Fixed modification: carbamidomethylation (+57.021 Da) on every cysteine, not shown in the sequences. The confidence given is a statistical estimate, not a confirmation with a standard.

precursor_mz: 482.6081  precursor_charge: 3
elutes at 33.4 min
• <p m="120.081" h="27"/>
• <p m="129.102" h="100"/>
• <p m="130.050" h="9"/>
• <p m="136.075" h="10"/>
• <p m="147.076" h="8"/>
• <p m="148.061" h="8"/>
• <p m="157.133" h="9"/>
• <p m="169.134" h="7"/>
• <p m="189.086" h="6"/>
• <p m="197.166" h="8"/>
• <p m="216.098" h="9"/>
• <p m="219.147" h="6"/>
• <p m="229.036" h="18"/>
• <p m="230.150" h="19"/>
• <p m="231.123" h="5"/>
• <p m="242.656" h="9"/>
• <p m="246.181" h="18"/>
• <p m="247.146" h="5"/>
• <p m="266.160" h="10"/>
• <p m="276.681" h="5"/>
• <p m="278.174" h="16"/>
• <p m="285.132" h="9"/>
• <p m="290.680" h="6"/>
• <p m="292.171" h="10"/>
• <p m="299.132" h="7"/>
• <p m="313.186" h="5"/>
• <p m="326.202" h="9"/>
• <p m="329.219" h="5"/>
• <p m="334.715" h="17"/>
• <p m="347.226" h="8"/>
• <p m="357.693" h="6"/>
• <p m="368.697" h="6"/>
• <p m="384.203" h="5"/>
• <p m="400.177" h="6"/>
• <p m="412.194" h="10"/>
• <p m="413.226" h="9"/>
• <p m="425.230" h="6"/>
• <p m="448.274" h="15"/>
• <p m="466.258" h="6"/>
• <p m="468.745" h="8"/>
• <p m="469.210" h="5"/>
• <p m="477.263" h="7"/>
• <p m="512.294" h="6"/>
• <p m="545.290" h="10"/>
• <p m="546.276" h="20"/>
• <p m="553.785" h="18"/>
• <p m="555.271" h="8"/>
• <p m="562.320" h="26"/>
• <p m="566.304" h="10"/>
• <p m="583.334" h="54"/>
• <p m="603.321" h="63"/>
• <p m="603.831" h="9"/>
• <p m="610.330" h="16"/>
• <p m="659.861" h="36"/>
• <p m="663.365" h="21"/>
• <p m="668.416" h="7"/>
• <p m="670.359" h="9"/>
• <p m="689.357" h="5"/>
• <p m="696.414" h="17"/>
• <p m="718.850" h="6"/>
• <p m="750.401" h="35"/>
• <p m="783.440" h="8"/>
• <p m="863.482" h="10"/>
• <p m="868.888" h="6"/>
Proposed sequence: KHFVALSTNTTKV [confident, 99%]
Modified residues: none | Monoisotopic mass: 1444.8038 Da | Precursor mass error: -0.9 ppm | Backbone bonds with an ion: 10 of 12 | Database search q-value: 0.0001 | Source protein: Glucose-6-phosphate isomerase (GPI, P06744) | Species: Homo sapiens | Measured neutral mass: 1444.802 Da | Order not fixed by the main ion series: K1-H2, K12-V13
Fragment ions: immonium F at 120.081; y2 at 246.181; b2 at 266.160; b5++ at 292.171; y3-H2O at 329.219; y3 at 347.226; int HFV at 384.203; b3 at 413.226; y4 at 448.274; b4 at 512.294; y5-NH3 at 545.290; y5 at 562.320; b5-NH3 at 566.304; b5 at 583.334; y6 at 663.365; b6 at 696.414; y7 at 750.401; b7 at 783.440; y8 at 863.482

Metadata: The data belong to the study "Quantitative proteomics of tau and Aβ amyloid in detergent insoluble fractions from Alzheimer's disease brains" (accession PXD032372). Taxon: Homo sapiens. The sample: material: frontal cortex; clinical group: Alzheimer's disease. Proteolytic enzyme: Lys-N. How were the spectra acquired? On Orbitrap Eclipse, using HCD.